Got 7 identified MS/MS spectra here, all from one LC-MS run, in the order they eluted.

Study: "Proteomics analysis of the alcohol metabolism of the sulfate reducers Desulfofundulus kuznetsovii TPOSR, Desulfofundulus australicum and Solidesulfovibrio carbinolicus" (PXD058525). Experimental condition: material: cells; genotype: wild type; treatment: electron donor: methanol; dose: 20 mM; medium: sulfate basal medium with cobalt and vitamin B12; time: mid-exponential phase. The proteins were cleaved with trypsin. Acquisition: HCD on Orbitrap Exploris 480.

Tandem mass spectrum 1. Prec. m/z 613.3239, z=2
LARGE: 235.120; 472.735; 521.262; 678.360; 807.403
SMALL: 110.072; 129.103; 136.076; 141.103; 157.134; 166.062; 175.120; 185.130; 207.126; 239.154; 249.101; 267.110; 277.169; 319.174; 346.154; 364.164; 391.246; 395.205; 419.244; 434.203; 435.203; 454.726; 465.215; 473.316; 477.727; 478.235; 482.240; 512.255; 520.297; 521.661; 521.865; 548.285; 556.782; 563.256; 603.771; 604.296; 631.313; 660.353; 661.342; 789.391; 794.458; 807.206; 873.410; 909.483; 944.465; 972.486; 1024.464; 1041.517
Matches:
* LAPHEPVSGYR (confidence 0.99)
Protein: Secondary thiamine-phosphate synthase enzyme (C3Y92_12120, A0A4P6HMR6)
Fragment annotation: 175.120 -> y1; 395.205 -> y3; 482.240 -> y4; 678.360 -> y6; 807.403 -> y7; 944.465 -> y8; 472.735 -> y8++; 1041.517 -> y9; 521.262 -> y9++; 556.782 -> y10++; 185.130 -> b2; 419.244 -> b4; 548.285 -> b5; 465.215 -> y4-NH3; 660.353 -> y6-H2O; 789.391 -> y7-H2O; 512.255 -> y9-H2O++; 157.134 -> a2; 391.246 -> a4; 207.126 -> internal-PH-CO; 235.120 -> internal-PH; 249.101 -> internal-HE-H2O; 267.110 -> internal-HE; 346.154 -> internal-PHE-H2O; 364.164 -> internal-PHE; 435.203 -> internal-APHE; 110.072 -> imm H; 136.076 -> imm Y

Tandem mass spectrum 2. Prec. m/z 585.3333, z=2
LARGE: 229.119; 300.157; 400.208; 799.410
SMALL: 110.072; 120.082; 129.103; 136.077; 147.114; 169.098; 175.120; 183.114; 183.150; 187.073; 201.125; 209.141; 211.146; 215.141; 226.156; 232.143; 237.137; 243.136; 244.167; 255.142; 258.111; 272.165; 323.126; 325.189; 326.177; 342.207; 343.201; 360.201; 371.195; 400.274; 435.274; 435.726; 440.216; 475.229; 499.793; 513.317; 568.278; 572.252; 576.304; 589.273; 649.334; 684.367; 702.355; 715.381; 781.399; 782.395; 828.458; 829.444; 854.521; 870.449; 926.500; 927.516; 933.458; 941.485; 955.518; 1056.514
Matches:
* IEVLAERDPK (confidence 0.90)
Protein: Lon protease (lon, A0A4P6HPL7)
Fragment annotation: 147.114 -> y1; 244.167 -> y2; 715.381 -> y6; 828.458 -> y7; 927.516 -> y8; 243.136 -> b2; 342.207 -> b3; 926.500 -> b8; 129.103 -> y1-H2O; 226.156 -> y2-H2O; 215.141 -> a2
Looks chimeric with: IDAAPINDGAGR, 2+, precursor 585.30. Ions: 175.120 -> y1; 229.119 -> b2; 232.143 -> y2; 300.157 -> b3; 360.201 -> y4; 371.195 -> b4; 475.229 -> y5; 589.273 -> y6; 702.355 -> y7; 799.410 -> y8; 870.449 -> y9; 941.485 -> y10; 1056.514 -> y11

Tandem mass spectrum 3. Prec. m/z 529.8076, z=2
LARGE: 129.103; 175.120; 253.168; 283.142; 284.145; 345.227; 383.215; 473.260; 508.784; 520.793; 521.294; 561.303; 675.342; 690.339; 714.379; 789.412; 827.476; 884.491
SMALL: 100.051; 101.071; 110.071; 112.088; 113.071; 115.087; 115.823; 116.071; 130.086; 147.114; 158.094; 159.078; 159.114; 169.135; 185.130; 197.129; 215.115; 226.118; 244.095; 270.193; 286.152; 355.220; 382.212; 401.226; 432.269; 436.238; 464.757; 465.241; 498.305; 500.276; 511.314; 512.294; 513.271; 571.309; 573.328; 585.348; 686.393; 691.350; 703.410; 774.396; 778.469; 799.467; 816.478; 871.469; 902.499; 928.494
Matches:
* LRVESELGR (confidence 0.99)
Protein: histidine kinase (C3Y92_07685, A0A4P6HJS1)
Fragment annotation: 175.120 -> y1; 345.227 -> y3; 561.303 -> y5; 690.339 -> y6; 789.412 -> y7; 473.260 -> y8++; 270.193 -> b2; 498.305 -> b4; 714.379 -> b6; 827.476 -> b7; 884.491 -> b8; 158.094 -> y1-NH3; 215.115 -> y2-NH3; 928.494 -> y8-NH3; 253.168 -> b2-NH3; 799.467 -> a7; 520.793 -> parent-H2O++; 521.294 -> parent-NH3++; 112.088 -> imm R-NH3

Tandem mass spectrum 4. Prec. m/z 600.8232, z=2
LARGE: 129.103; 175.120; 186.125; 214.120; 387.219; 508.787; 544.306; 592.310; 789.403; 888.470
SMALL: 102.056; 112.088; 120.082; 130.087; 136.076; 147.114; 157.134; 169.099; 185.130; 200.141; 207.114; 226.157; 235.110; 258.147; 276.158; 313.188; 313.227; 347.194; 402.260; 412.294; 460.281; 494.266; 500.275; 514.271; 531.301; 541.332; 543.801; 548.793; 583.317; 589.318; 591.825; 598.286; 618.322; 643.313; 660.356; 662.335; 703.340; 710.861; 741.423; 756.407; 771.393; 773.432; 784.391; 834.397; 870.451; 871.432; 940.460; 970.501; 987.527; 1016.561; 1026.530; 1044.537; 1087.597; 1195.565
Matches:
* NVVDLEEARR (confidence 0.99)
Protein: Glycosyl transferase family 1 domain-containing protein (C3Y92_19975, A0A4V0YRF0)
Fragment annotation: 175.120 -> y1; 402.260 -> y3; 531.301 -> y4; 773.432 -> y6; 387.219 -> y6++; 888.470 -> y7; 987.527 -> y8; 494.266 -> y8++; 543.801 -> y9++; 214.120 -> b2; 313.188 -> b3; 1026.530 -> b9; 514.271 -> y4-NH3; 643.313 -> y5-NH3; 756.407 -> y6-NH3; 870.451 -> y7-H2O; 871.432 -> y7-NH3; 970.501 -> y8-NH3; 186.125 -> a2; 591.825 -> parent-H2O++; 592.310 -> parent-NH3++; 102.056 -> imm E; 112.088 -> imm R-NH3
Looks chimeric with: LAKVEAELAEK, 2+, precursor 600.85. Ions: 147.114 -> y1; 185.130 -> b2; 276.158 -> y2; 313.227 -> b3; 347.194 -> y3; 412.294 -> b4; 460.281 -> y4; 660.356 -> y6; 741.423 -> b7; 789.403 -> y7; 1016.561 -> y9

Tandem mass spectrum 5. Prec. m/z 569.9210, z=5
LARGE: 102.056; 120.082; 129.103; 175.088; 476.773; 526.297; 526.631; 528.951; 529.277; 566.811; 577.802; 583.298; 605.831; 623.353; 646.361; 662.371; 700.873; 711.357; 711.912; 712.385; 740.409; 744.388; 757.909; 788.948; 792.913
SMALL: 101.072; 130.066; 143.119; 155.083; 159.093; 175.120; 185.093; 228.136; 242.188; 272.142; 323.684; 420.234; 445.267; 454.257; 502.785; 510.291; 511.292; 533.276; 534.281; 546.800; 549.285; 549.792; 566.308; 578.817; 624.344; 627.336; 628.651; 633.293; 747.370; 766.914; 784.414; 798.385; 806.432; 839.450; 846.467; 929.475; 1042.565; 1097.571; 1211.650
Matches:
* LKAAFDPEGILNPGVILNDDKEVHLK (confidence 0.90)
Protein: D-lactate dehydrogenase (cytochrome) (C3Y92_11995, A0A4P6HL31)
Fragment annotation: 1097.571 -> y9; 549.285 -> y9++; 605.831 -> y10++; 662.371 -> y11++; 711.912 -> y12++; 740.409 -> y13++; 788.948 -> y14++; 526.297 -> y14+++; 242.188 -> b2; 646.361 -> b6; 323.684 -> b6++; 929.475 -> b9; 1042.565 -> b10; 712.385 -> b14++; 129.103 -> y1-H2O; 566.308 -> parent-H2O^5; 624.344 -> internal-PEGILN; 102.056 -> imm E; 120.082 -> imm F; 526.631 -> y14+++ M+1

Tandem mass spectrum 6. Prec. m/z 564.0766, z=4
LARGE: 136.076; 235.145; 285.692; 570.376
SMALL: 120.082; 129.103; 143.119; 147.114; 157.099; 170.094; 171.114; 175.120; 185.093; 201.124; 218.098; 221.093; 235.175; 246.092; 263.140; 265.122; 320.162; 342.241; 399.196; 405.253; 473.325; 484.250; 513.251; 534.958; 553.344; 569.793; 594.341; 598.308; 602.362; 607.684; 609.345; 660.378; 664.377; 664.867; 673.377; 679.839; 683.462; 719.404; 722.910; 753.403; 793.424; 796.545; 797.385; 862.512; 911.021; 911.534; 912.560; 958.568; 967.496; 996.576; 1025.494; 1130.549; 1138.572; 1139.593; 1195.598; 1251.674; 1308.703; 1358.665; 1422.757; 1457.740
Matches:
* VYGLPLRDEGELDLLPGLKR (confidence 0.90)
Protein: Riboflavin biosynthesis protein RibD (ribD, A0A4P6I4N3)
Fragment annotation: 175.120 -> y1; 473.325 -> y4; 570.376 -> y5; 285.692 -> y5++; 683.462 -> y6; 796.545 -> y7; 911.021 -> y16++; 607.684 -> y16+++; 263.140 -> b2; 320.162 -> b3; 1457.740 -> b13; 553.344 -> y5-NH3; 958.568 -> y17-H2O++; 235.145 -> a2; 143.119 -> internal-GL-CO; 171.114 -> internal-GL; 221.093 -> internal-YG; 136.076 -> imm Y

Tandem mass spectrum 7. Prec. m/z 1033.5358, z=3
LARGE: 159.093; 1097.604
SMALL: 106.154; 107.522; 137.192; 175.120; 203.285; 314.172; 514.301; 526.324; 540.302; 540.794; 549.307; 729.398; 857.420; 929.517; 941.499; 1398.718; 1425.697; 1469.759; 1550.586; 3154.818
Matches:
* LAEIVSASSTPLSEMLADWPATVNTPEIR (confidence 0.90)
Protein: Phosphomannomutase (C3Y92_12555, A0A4P6HLJ6)
Fragment annotation: 175.120 -> y1; 514.301 -> y4; 729.398 -> y6; 929.517 -> y8; 1097.604 -> y10; 549.307 -> y10++; 1398.718 -> y12; 1469.759 -> y13; 857.420 -> y15++; 314.172 -> b3; 526.324 -> b5; 540.302 -> y10-H2O++; 540.794 -> y10-NH3++; 941.499 -> b10-H2O; 159.093 -> imm W